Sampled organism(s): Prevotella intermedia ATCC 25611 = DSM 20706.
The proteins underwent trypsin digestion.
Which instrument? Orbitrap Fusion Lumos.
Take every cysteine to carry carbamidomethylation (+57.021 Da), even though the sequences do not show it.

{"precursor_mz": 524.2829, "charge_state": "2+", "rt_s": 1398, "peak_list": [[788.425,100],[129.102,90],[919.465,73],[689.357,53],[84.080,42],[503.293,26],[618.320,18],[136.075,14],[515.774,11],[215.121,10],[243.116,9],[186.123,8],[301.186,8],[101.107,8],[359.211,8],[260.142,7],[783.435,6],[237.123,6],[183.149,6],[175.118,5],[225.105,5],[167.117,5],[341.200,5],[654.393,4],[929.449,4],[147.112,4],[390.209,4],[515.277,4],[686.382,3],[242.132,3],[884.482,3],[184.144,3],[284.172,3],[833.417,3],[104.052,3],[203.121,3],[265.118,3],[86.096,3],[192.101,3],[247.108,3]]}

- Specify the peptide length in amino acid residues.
  It has 9 residues.

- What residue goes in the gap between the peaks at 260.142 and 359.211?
  A gap of 99.069 fits valine (V), residue mass 99.068.

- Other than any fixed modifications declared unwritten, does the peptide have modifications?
  Nope.

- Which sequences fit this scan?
  KMVADLNTR
Confidence: 99%

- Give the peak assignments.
  175.118 = y1; 390.209 = y3; 503.293 = y4; 618.320 = y5; 689.357 = y6; 788.425 = y7; 919.465 = y8; 260.142 = b2; 359.211 = b3; 242.132 = b2-H2O; 243.116 = b2-NH3; 341.200 = b3-H2O; 101.107 = a1; 515.277 = precursor-H2O++; 515.774 = precursor-NH3++; 84.080 = immonium K-NH3; 86.096 = immonium L/I; 104.052 = immonium M

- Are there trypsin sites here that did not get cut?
  1: after K1.

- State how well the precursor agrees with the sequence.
  The computed m/z is 524.2844; the error is therefore -2.9 ppm.

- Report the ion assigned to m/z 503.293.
  m/z 503.293 = y4; the last 4 residues (LNTR), charge 1+.